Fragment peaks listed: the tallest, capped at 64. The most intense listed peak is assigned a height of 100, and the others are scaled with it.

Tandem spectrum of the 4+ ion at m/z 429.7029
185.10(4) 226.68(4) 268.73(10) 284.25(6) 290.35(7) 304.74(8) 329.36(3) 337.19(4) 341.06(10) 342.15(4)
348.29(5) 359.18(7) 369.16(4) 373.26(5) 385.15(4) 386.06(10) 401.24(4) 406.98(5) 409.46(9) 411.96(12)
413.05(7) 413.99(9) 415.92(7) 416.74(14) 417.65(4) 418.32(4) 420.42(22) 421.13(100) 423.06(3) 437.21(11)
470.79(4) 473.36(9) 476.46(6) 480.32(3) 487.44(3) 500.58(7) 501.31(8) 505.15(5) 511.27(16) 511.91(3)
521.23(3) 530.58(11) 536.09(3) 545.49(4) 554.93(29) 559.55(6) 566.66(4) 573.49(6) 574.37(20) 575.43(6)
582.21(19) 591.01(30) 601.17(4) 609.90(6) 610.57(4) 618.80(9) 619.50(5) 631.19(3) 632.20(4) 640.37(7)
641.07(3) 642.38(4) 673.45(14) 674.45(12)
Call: THLQQSSHFNVM[Oxidation]DR 90%
Monoisotopic mass: 1714.7846 Da
Cleavages seen: 5 of 13
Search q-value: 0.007
Observed mass: 1714.782 Da
Peak annotations: 437.21: y3+; 268.73: y4++; 511.27: y8++; 554.93: y9++; 618.80: y10++; 480.32: b4+; 591.01: b10++

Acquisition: The study's record names Bathymodiolus thermophilus and Bathymodiolus azoricus. Proteins were cut into peptides with trypsin. Expect fragment mass errors of up to 0.5 m/z.